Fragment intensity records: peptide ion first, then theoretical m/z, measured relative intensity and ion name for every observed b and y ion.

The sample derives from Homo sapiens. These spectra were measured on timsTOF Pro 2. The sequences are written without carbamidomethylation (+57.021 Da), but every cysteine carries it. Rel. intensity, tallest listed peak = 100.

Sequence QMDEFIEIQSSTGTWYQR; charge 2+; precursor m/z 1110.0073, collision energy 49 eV
466.241	53	y3
652.320	43	y4
753.368	67	y5
810.389	90	y6
911.437	100	y7
998.469	12	y8
1085.501	86	y9
1213.560	60	y10
1308.578	75	b11
1326.644	11	y11
1455.686	57	y12
1568.770	16	y13

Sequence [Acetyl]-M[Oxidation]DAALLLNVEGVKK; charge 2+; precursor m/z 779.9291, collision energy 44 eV
275.208	51	y2
305.080	54	b2
376.117	99	b3
431.298	44	y4
447.154	70	b4
560.238	99	b5
560.340	14	y5
659.409	47	y6
673.323	38	b6
773.452	58	y7
786.407	36	b7
886.536	46	y8
999.518	49	b9
999.620	99	y9
1112.704	100	y10
1183.741	40	y11
1254.778	47	y12
1369.805	51	y13

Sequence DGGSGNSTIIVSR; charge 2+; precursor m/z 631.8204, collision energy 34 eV
262.151	59	y2
361.219	64	y3
474.303	73	y4
488.174	100	b6
587.388	77	y5
676.253	40	b8
688.435	82	y6
775.467	35	y7
789.337	52	b9
889.510	63	y8
902.421	47	b10
946.532	88	y9
1033.564	37	y10
1090.585	52	y11

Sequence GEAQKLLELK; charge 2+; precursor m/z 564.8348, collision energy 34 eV
260.197	58	y2
389.239	67	y3
502.324	49	y4
514.262	62	b5
615.408	44	y5
627.346	44	b6
740.430	53	b7
869.473	100	b8
982.557	45	b9

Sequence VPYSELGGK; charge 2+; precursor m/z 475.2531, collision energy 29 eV
503.282	35	y5
590.314	80	y6
689.350	4	b6
753.378	100	y7
850.430	33	y8

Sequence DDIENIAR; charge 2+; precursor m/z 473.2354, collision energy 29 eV
359.240	89	y3
473.188	58	b4
473.283	67	y4
602.326	100	y5
700.315	48	b6
715.410	74	y6
830.437	90	y7

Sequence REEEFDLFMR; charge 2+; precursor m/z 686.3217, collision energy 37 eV
286.151	67	b2
415.194	94	b3
544.236	50	b4
566.312	100	y4
806.332	74	b6
919.416	36	b7
957.450	62	y7
1066.484	10	b8
1197.525	56	b9
1215.535	11	y9

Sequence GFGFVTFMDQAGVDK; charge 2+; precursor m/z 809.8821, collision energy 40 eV
262.119	65	b3
409.187	39	b4
489.267	18	y5
508.255	46	b5
609.303	58	b6
617.325	69	y6
732.352	57	y7
756.372	100	b7
863.393	82	y8
1010.461	84	y9
1111.509	48	y10
1210.577	38	y11
1357.646	8	y12

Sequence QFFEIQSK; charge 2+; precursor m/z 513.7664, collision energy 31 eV
362.203	43	y3
475.287	100	y4
604.330	83	y5
751.398	41	y6
793.388	38	b6
898.467	40	y7